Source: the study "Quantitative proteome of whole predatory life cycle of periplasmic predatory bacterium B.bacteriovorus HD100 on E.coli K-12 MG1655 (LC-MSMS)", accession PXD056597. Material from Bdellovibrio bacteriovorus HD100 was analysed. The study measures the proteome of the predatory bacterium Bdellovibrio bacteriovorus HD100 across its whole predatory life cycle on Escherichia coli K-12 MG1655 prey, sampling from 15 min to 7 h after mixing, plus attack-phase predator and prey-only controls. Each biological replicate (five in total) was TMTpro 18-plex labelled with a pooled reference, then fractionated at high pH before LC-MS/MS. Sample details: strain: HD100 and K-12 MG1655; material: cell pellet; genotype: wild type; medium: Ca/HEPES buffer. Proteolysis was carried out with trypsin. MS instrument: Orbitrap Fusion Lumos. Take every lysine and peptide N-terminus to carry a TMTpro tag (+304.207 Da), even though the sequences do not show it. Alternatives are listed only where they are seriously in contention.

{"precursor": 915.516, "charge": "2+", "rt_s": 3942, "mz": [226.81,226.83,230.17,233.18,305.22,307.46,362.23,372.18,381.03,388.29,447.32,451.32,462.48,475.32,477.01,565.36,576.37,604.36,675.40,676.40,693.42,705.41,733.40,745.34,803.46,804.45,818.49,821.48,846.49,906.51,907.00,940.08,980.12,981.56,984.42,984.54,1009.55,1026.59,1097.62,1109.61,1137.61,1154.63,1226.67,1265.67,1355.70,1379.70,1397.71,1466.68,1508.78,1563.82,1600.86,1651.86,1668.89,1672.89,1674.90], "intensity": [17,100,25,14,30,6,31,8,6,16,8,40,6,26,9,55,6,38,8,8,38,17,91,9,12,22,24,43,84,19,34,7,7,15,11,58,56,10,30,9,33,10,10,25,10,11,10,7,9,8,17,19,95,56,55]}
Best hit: GLEELYQQNK (secure)
Modifications: only the fixed ones
Theoretical neutral mass: 1829.0180 Da
Matched intensity: 63%
Bond coverage: 9 of 9
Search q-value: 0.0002
Organism: Bdellovibrio bacteriovorus
Measured neutral mass: 1829.017 Da
Fragment annotation: y1 at 451.32; y2 at 565.36; y3 at 693.42; y4 at 821.48; y5 at 984.54; y6 at 1097.62; y7 at 1226.67; y8 at 1355.70; b1 at 362.23; b2 at 475.32; b3 at 604.36; b4 at 733.40; b5 at 846.49; b6 at 1009.55; b7 at 1137.61; b8 at 1265.67; b9 at 1379.70; y3-H2O at 675.40; y3-NH3 at 676.40; y4-H2O at 803.46; y4-NH3 at 804.45; a2 at 447.32; a3 at 576.37; a4 at 705.41; a5 at 818.49; a6 at 981.56; a7 at 1109.61; precursor-H2O++ at 906.51; precursor-NH3++ at 907.00; internal LEE at 372.18; cleaved tag at 305.22